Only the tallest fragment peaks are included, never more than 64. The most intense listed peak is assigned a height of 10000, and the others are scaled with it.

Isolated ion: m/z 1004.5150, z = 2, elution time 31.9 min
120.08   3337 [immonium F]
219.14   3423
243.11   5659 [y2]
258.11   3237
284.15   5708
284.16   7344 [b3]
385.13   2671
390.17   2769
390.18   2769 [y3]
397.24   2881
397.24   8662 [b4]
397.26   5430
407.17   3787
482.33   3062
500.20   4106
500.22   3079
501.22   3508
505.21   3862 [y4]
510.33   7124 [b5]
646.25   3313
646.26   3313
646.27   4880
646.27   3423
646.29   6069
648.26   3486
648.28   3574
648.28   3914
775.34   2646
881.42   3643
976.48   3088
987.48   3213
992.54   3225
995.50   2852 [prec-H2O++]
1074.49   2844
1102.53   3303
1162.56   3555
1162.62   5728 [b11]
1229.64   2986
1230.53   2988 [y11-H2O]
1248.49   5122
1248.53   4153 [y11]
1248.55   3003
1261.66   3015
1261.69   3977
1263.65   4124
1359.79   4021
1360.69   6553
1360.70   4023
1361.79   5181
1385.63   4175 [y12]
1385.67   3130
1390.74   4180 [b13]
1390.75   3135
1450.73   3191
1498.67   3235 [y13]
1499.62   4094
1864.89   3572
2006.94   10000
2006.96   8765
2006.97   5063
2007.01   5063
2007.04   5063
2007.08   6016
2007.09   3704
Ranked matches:
#1 SPVLIIHGTEDEVIDFSH - 99%
Precursor error: +10.2 ppm | Explained intensity: 24% | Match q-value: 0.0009 | Order taken from the database: S1-V3, G8-D11, E12-V13, S17-H18

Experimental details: The specimen is from Homo sapiens. The sample: run type: fraction series; strain: IHW09063; material: HLA-homozygous B lymphoblastoid cells; medium: RPMI with 15% fetal bovine serum and sodium pyruvate; extract: HLA-DQ-bound peptides (SPVL3 antibody affinity eluate); fraction: RP-HPLC fraction 23. Undigested sample; no protease applied. Spectra from TripleTOF 5600.